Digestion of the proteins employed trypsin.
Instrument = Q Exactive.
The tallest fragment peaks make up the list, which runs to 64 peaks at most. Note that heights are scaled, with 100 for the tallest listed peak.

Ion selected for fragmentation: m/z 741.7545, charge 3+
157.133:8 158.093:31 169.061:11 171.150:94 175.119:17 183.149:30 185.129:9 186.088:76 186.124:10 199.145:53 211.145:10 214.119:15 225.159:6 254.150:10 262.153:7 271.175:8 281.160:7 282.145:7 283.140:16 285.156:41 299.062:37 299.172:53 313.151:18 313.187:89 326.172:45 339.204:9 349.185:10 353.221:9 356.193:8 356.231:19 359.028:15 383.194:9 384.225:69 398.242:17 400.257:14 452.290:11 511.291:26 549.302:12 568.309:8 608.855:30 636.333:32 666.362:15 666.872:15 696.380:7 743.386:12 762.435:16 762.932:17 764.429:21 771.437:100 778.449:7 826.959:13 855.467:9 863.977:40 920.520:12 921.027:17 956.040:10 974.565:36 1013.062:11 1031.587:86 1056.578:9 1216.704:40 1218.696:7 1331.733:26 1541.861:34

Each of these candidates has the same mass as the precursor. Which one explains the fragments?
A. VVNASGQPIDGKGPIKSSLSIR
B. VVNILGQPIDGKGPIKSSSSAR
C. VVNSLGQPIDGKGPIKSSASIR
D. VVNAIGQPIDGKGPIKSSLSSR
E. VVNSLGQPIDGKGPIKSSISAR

D
The counts of b and y ions that match are 8 for A, 5 for B, 5 for C, 20 for D and 5 for E.

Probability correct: 99%
Annotated peaks:
175.119  y1
262.153  y2
349.185  y3
549.302  y5
636.333  y6
764.429  y7
974.565  y9
1031.587  y10
1216.704  y12
608.855  y12++
1331.733  y13
1541.861  y15
771.437  y15++
863.977  y17++
920.520  y18++
956.040  y19++
1013.062  y20++
199.145  b2
313.187  b3
384.225  b4
158.093  y1-NH3
762.435  y15-H2O++
826.959  y16-NH3++
855.467  y17-NH3++
171.150  a2
356.231  a4
157.133  internal AI-CO
183.149  internal PI-CO
185.129  internal AI
186.088  internal NA
186.124  internal GK
211.145  internal PI
214.119  internal VN
283.140  internal GQP
285.156  internal VNA
299.172  internal NAI
326.172  internal PID
339.204  internal QPI
356.193  internal NAIG
383.194  internal PIDG
398.242  internal VNAI
511.291  internal PIDGK
568.309  internal PIDGKG
762.932  y15-H2O++ 13C
921.027  y18++ 13C